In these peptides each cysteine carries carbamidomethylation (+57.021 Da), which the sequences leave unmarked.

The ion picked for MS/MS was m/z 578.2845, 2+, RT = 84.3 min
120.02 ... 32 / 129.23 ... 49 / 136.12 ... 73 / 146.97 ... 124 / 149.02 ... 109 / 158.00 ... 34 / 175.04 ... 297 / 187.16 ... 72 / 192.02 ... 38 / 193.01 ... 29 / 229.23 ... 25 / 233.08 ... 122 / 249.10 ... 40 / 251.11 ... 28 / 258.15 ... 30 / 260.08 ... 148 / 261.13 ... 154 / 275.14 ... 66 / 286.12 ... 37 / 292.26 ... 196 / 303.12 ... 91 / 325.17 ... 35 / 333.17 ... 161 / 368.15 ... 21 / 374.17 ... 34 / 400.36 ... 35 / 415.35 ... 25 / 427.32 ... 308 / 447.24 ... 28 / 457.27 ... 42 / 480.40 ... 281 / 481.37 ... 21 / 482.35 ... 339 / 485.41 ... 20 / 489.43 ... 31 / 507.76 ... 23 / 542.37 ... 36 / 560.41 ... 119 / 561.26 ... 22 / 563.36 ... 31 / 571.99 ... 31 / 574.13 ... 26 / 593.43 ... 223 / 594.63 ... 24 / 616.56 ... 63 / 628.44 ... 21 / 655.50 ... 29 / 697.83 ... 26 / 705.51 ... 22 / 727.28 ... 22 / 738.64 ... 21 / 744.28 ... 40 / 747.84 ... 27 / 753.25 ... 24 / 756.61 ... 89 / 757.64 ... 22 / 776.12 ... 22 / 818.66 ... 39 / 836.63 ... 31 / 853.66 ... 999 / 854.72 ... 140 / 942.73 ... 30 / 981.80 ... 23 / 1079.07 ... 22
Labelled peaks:
* 853.66 = y7
* 482.35 = y8-H2O++
* 427.32 = y7++
* 175.04 = b1 or y1
* 480.40 = y4
* 593.43 = y5
* 333.17 = y3
* 854.72 = y7 13C
* 146.97 = a1
* 303.12 = b2
* 756.61 = y6
* 136.12 = immonium Y
* 275.14 = a2
* 286.12 = b2-NH3
* 400.36 = b3
* 120.02 = immonium F
* 563.36 = b4
* 258.15 = y2-H2O
* 594.63 = y5 13C
* 757.64 = y6 13C
* 481.37 = y4 13C
Sequence: [Carbamyl]-MQPYIFGTR
Conf.: highly likely
Modifications: carbamylation on the N-terminus
Chemical formula: C52H78N14O14S
Mass error: +0.2 ppm
Intensity explained: 63%
Bonds covered: 5 of 8
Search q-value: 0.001
Species: Methylorubrum extorquens
Order taken from the database: M1-Q2, G7-R9

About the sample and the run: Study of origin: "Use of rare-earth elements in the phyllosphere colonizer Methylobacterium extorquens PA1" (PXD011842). The sample was prepared from Methylorubrum extorquens PA1. The sample: strain: PA1; material: bacterial cells. enzyme=trypsin. Fragmentation: HCD; instrument: Orbitrap Fusion. Expect fragment mass errors of up to 0.5 m/z.